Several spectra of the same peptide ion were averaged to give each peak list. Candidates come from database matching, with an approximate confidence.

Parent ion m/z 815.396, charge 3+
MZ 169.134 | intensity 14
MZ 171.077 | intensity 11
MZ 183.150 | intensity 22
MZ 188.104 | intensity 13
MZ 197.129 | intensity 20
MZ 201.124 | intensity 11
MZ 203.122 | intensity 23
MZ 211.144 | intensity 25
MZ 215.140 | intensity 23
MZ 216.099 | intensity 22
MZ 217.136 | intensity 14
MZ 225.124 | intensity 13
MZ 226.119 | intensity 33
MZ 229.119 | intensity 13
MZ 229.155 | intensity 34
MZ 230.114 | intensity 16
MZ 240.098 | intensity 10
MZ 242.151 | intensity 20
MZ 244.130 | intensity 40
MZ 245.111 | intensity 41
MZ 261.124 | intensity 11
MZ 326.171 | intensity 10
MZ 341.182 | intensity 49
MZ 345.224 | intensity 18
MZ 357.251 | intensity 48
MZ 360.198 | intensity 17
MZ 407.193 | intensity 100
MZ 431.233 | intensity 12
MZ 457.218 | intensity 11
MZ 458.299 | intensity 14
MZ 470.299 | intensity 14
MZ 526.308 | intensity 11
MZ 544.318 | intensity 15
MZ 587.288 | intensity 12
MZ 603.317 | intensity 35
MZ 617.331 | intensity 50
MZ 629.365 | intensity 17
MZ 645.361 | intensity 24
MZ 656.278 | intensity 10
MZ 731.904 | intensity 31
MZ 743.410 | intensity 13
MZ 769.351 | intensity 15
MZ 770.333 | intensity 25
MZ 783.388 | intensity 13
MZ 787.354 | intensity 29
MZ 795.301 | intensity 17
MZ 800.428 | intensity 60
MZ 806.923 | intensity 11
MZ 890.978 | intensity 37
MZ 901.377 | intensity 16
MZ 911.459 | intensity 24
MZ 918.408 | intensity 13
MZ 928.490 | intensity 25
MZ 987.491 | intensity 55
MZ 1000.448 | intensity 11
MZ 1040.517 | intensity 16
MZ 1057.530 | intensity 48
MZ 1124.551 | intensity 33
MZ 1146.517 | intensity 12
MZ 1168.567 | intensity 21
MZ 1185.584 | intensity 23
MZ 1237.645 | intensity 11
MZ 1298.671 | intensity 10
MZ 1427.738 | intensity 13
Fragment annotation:
* 357.251 = y3 +PLK
* 458.299 = y4 +T
* 629.365 = y6 +GN
* 743.410 = y7 +N
* 800.428 = y8 +G
* 928.490 = y9 +Q
* 1057.530 = y10 +E
* 1185.584 = y11 +Q
* 1298.671 = y12 +L
* 216.099 = b2 +NT
* 787.354 = b8
* 918.408 = b9 +M
* 1146.517 = b11 +VE
* 911.459 = y9-NH3
* 1040.517 = y10-NH3
* 1168.567 = y11-NH3
* 769.351 = b8-H2O
* 770.333 = b8-NH3
* 901.377 = b9-NH3
* 1000.448 = b10-NH3
* 188.104 = a2
Leading candidate: NTGDATNIMVELQEQGNGNTPLK (99%)
Monoisotopic mass: 2443.1649 Da
Matched intensity: 32%
Bond coverage: 12 of 22
Order not shown by the fragments: N1-T2, G3-I8, V10-E11, G18-N19, P21-K23

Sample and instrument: Derived from Escherichia coli. Fragmentation by HCD.